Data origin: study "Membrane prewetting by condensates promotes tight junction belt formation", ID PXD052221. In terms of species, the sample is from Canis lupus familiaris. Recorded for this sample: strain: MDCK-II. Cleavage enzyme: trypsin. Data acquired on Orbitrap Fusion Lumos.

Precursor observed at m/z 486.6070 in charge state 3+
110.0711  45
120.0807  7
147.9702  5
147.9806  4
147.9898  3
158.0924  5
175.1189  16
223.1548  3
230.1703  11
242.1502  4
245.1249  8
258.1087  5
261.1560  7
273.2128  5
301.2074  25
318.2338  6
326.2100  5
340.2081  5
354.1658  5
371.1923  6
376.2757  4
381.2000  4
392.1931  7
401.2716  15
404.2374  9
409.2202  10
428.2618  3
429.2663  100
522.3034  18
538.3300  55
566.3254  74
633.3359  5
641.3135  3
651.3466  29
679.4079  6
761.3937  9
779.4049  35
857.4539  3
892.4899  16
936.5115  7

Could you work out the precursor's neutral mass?
1456.799 Da; that is (m/z − 1.00728) times 3.

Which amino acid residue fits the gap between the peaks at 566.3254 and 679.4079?
The interval measures 113.0825 and matches leucine or isoleucine (L/I), residue mass 113.0841.

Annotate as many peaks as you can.
y1 +R at 175.12; y3 +FS at 409.22; y4 +L at 522.30; y5 +E at 651.35; y6 +Q at 779.40; y7 +L at 892.49; b1 +(tmt)-A at 301.21; b2 +Q at 429.27; b3 +H at 566.33; b4 +L at 679.41; b4^2 at 340.21; b5^2 +Q at 404.24; b6 +E at 936.51; y1-17 at 158.09; y2-17 at 245.12; y3-17 at 392.19; y5-18 at 633.34; y6-18 at 761.39; y6-18^2 at 381.20; a1 at 273.21; a2 at 401.27; a3 at 538.33; int LQ at 242.15; int QE at 258.11; int LQE at 371.19; immonium H at 110.07; immonium F at 120.08; cleaved tag at 230.17

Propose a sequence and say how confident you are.
(tmt)-AQHLQELFSR
Reliability: secure

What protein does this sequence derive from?
Probable ATP-dependent RNA helicase DDX20 (DDX20, A0A8I3N5S5), residues 309 to 318 (other genes whose proteins hold it: 5).